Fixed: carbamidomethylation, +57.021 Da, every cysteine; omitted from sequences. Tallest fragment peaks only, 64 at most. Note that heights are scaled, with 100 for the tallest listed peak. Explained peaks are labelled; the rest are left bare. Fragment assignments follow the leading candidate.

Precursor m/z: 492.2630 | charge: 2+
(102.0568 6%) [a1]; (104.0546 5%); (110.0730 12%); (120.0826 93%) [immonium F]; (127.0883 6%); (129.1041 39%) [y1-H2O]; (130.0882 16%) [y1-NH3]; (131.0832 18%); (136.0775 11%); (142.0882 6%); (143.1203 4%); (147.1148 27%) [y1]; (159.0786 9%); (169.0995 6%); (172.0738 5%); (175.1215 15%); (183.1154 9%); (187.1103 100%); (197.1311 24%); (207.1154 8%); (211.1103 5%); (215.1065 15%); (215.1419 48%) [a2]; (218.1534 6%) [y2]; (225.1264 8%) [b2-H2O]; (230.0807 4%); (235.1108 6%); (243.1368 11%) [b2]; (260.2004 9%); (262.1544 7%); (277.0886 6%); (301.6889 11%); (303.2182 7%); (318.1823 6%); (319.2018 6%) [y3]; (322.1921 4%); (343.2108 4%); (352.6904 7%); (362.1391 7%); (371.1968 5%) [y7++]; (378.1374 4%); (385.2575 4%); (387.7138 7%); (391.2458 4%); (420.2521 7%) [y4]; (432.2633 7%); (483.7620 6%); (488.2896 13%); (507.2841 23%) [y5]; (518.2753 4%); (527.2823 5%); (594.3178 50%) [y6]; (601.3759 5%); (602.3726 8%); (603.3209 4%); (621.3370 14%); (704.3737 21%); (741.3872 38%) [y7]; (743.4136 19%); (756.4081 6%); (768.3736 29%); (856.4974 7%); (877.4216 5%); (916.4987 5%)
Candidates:
1. ELFSSTTAK (0.99)
Elemental formula: C43H70N10O16 | Protein: DUF488 family protein (RAK27_06525, A0AAW9JS10) | Measured neutral mass: 982.511 Da | Stretches of unproven order: E1-L2

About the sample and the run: The proteins had been digested by trypsin. Instrument = Q Exactive HF-X; fragmentation = HCD.